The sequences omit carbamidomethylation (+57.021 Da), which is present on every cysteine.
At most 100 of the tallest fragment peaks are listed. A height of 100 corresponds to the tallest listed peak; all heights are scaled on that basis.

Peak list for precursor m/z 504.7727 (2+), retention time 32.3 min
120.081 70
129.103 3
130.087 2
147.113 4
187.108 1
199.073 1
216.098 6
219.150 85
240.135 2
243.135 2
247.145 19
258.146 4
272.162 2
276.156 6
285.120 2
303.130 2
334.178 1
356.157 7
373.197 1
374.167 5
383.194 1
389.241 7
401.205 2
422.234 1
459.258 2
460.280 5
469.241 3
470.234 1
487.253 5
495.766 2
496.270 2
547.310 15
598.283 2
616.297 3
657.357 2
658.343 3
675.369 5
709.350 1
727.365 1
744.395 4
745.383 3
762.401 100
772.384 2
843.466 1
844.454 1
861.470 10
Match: FVSQSALEK
Estimated probability: 0.99
Mods: none | Precursor mass error: +2.1 ppm | Bonds covered: 8 of 8 | Source protein: Bifunctional glutamate/proline--tRNA ligase (EPRS1, P07814) | Residues: 1081-1089 | Taxon: Homo sapiens | Neutral mass: 1007.531 Da
Matched peaks:
mz,ion
762.401,y7
219.150,a2
120.081,imm. F
247.145,b2
547.310,y5
861.470,y8
389.241,y3
276.156,y2
216.098,int SQ
374.167,int SQSA
460.280,y4
675.369,y6
147.113,y1
258.146,y2-H2O
744.395,y7-H2O
658.343,y6-NH3
129.103,y1-H2O
401.205,int SALE
285.120,int SQS-H2O
272.162,int SAL
130.087,y1-NH3
303.130,int SQS
496.270,p-H2O++ M+1
243.135,int LE
495.766,p-H2O++
657.357,y6-H2O
334.178,b3
843.466,y8-H2O
187.108,int VS
422.234,y8-H2O++

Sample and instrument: Taxon: Homo sapiens. The method of fragmentation was HCD.